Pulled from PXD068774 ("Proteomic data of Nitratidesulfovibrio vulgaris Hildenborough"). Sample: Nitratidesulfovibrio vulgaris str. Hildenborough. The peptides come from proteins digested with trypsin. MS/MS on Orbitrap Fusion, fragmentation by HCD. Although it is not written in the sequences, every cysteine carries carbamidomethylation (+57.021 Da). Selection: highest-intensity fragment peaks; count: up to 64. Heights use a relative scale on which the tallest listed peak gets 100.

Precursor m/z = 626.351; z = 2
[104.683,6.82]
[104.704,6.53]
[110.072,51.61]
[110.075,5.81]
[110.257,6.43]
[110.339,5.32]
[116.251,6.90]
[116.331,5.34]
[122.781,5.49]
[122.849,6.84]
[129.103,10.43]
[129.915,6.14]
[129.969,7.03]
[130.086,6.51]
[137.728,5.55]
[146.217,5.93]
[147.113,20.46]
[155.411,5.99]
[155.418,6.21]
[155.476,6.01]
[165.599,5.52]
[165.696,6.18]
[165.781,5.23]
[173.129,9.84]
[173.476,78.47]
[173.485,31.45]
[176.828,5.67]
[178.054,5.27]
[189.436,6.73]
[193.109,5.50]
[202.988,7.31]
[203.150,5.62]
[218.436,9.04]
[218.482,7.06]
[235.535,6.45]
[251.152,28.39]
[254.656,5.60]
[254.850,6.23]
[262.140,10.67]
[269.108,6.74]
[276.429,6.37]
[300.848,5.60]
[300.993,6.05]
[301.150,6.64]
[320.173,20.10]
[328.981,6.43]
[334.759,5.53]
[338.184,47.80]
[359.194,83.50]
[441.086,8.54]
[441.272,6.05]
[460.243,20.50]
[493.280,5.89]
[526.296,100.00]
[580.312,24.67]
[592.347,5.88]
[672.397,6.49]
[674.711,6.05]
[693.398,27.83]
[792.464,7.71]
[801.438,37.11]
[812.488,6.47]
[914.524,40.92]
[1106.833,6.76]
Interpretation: SLHLEIVTPDK (firm)
Modified residues: none | Calculated monoisotopic mass: 1250.6871 Da | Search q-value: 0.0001 | Source protein: ATP synthase epsilon chain (atpC, Q72E05) | Taxon: Nitratidesulfovibrio vulgaris
Matched peaks: 526.296 -> y9++; 359.194 -> y3; 110.072 -> immonium H; 338.184 -> b3; 914.524 -> y8; 801.438 -> y7; 251.152 -> int LH; 693.398 -> b6; 580.312 -> b5; 460.243 -> y4; 147.113 -> y1; 320.173 -> b3-H2O; 262.140 -> y2; 129.103 -> y1-H2O; 173.129 -> a2; 792.464 -> b7; 130.086 -> y1-NH3; 672.397 -> y6; 493.280 -> int LHLE